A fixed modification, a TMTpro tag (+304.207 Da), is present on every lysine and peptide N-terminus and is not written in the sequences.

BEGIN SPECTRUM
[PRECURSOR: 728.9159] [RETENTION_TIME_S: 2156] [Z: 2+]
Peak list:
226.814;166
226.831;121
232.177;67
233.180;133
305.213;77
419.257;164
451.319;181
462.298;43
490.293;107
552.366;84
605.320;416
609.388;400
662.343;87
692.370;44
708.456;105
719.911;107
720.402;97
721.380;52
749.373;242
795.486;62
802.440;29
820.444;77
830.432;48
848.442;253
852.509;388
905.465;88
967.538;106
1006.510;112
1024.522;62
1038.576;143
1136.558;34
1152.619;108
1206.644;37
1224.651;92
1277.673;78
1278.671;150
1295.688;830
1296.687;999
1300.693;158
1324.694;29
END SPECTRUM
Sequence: NADGSVGTK
Confidence: confident, 99%
Other candidates: nothing close
Mods: only the fixed ones
Formula: C49[13C]14H107N13[15N]4O21
Monoisotopic mass: 1455.8179 Da
Matched intensity: 52%
Cleavages seen: 8 of 8
Precursor neutral mass: 1455.817 Da
Residues the ladder does not order: none
Peak identities:
mz,ion
451.319,y1 +K
552.366,y2 +T
609.388,y3 +G
708.456,y4 +V
795.486,y5 +S
852.509,y6 +G
967.538,y7 +D
1038.576,y8 +A
419.257,b1 +N
490.293,b2 +A
605.320,b3 +D
662.343,b4 +G
749.373,b5 +S
848.442,b6 +V
905.465,b7 +G
1006.510,b8 +T
830.432,b6-H2O
462.298,a2
721.380,a5
820.444,a6
719.911,p-H2O 2+
720.402,p-NH3 2+
305.213,tag ion

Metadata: Cleavage enzyme: trypsin. Instrument for these spectra: Orbitrap Fusion Lumos.